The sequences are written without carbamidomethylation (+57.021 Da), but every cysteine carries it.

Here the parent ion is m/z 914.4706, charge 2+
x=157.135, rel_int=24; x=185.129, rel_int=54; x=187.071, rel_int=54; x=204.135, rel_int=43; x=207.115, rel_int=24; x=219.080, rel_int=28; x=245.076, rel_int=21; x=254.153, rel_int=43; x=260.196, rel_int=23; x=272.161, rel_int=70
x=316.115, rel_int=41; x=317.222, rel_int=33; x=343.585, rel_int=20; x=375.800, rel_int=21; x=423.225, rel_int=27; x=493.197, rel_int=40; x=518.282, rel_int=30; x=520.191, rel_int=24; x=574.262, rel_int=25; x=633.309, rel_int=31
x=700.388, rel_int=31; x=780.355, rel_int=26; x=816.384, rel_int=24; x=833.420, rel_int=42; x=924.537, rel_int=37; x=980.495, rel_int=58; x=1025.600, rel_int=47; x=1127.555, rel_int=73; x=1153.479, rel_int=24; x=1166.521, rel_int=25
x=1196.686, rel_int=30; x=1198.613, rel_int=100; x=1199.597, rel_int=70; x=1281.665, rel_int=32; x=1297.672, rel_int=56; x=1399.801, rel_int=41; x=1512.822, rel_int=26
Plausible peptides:
1. LASMQVAFFSLDEEIK, confident, 99%
Modifications: none; Calculated mass: 1826.9124 Da; Bonds covered: 10 of 15; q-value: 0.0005
Annotation:
1198.613 → y10
1127.555 → y9
272.161 → b3
980.495 → y8
1297.672 → y11
185.129 → b2
254.153 → b3-H2O
833.420 → y7
633.309 → y5
518.282 → y4
219.080 → internal SM
157.135 → a2
260.196 → y2
245.076 → internal DE

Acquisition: Sample conditions: organism: Plasmodium falciparum; strain: NF54; extract: streptavidin pull-down of biotinylated proteins; method: nanoLC-MS/MS Orbitrap Exploris 480 DDA positive mode. Peptides were generated by digestion with trypsin. MS2 fragmentation method: HCD.